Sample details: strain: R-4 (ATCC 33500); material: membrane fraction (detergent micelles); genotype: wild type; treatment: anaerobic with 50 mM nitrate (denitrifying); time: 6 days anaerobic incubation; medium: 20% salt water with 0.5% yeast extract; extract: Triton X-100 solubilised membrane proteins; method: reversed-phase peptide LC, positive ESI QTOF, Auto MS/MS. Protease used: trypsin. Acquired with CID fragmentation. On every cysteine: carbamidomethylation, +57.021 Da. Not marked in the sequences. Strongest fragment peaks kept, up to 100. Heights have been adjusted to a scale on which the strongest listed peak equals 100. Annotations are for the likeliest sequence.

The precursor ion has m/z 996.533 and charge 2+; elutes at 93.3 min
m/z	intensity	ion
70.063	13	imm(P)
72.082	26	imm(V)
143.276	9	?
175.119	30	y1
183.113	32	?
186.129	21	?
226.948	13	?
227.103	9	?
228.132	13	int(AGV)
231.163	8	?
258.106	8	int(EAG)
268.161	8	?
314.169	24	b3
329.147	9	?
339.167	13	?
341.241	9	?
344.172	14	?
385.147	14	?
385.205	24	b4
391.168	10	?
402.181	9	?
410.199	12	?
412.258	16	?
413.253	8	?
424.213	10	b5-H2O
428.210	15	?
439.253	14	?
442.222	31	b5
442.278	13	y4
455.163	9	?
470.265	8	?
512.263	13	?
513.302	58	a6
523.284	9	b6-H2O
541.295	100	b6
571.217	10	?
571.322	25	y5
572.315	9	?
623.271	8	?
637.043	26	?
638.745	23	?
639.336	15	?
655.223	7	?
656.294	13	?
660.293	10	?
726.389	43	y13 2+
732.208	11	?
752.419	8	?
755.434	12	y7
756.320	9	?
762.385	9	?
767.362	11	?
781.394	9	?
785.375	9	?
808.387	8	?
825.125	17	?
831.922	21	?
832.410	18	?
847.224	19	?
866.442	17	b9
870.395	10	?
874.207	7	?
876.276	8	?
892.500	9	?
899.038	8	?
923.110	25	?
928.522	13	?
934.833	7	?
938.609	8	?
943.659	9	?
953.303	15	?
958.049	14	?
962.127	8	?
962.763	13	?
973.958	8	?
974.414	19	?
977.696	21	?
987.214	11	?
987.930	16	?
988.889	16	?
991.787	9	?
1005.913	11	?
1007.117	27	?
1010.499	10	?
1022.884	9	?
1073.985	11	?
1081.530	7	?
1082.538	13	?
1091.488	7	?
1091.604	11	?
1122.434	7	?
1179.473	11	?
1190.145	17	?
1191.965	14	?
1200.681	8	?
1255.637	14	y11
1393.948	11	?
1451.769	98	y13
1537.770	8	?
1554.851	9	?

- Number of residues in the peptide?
  Residues: 19.

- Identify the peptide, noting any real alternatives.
  ALEAGVPVEEIQ(deam)AIEAVPR
Certainty: probable, 95%

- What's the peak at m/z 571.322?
  Ion: y5. m/z: 571.322. Corresponds to the last 5 residues (EAVPR), charge 1+.

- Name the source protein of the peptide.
  A-type ATP synthase subunit A (atpA, I3R1D1), residues 539 to 557.

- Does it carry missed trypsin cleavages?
  Zero.

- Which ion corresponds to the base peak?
  m/z 541.295 corresponds to b6, i.e. the first 6 residues (ALEAGV), charge 1+.